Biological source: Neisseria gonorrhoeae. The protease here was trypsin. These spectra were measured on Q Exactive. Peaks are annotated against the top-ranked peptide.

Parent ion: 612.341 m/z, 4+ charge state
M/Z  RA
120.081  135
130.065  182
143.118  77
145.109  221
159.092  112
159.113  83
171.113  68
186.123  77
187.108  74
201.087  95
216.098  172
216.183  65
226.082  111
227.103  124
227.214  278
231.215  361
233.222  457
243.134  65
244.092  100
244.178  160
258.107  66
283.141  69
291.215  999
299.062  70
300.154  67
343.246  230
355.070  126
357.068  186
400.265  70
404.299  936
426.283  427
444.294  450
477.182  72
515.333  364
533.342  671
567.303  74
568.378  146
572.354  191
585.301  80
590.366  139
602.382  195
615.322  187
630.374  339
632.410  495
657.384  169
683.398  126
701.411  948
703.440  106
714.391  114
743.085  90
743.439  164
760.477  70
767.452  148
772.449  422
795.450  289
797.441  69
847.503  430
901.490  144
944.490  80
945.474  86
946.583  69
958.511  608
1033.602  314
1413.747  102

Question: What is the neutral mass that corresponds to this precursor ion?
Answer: Take the m/z, subtract 1.00728, multiply what remains by 4, and you get 2445.335 Da.

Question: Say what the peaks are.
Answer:
ion	m/z
internal GL-CO	143.12
cleaved tag	145.11
imm W	159.09
internal VS-CO	159.11
internal GL	171.11
internal VS	187.11
internal AE	201.09
internal SQ	216.10
a1	216.18
internal EN-H2O	226.08
internal LE	243.13
internal EN	244.09
b1	244.18
internal AEG	258.11
y1	291.22
internal EGL	300.15
b2	343.25
y2	404.30
b3-H2O	426.28
b3	444.29
y3-H2O	515.33
y3	533.34
a4	602.38
b4	630.37
y4	632.41
b5-H2O	683.40
b5	701.41
y5-NH3	743.44
y5	760.48
b6	772.45
y6	847.50
b7	901.49
b8	958.51
y8	1033.60
b12	1413.75

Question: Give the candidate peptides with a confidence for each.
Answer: [+144.1021]-VVTWAAEGLENVSVSQVELK[+144.1021] (almost certain)

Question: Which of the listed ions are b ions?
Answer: b1, b2, b3, b4, b5, b6, b7, b8 and b12.